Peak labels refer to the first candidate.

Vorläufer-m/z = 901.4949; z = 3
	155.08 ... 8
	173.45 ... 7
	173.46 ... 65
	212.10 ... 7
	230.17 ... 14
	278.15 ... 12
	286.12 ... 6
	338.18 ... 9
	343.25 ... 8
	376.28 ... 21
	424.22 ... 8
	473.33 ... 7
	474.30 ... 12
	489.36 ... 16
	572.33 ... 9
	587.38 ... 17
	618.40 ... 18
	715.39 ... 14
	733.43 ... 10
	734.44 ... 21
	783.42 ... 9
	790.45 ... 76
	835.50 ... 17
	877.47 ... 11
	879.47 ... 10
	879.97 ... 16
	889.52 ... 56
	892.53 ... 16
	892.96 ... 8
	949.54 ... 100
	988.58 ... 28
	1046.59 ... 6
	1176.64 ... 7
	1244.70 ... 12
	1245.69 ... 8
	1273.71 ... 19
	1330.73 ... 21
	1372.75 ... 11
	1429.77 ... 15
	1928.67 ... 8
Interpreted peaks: y1 +K(+229.16) = 376.28, y2 +L = 489.36, y3 +E = 618.40, y4 +D = 733.43, y5 +G = 790.45, y6 +V = 889.52, y7 +V = 988.58, y9 +GM = 1176.64, y10 +P = 1273.71, y11 +G = 1330.73, y15²⁺ = 877.47, b1 +(+229.16)-I = 343.25, b2 +M = 474.30, b3 +L = 587.38, b4 +F = 734.44, b5 +T = 835.50, b7 +GG = 949.54, b8 +P = 1046.59, b10 +PT = 1244.70, b11 +Q = 1372.75, b12 +G = 1429.77, int. GP = 155.08, int. GGP = 212.10, int. PGM = 286.12, int. PPTQ = 424.22, intact tag = 230.17
Candidates, best first: {"(+229.16)-IMLFTGGPPTQGPGMVVGDELK(+229.16)": "very high"}
Calculated monoisotopic mass: 2701.4589 Da
Precursor mass error: +1.5 ppm
Bond coverage: 18 of 21
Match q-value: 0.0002
Protein: Protein transport protein Sec23B (SEC23B, Q15437)
Location: 288-309

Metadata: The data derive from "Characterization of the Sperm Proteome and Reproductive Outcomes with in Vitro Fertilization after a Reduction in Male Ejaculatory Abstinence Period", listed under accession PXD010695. The sample was sourced from Homo sapiens. The digestion used trypsin. Instrument = Orbitrap Fusion; fragmentation = HCD.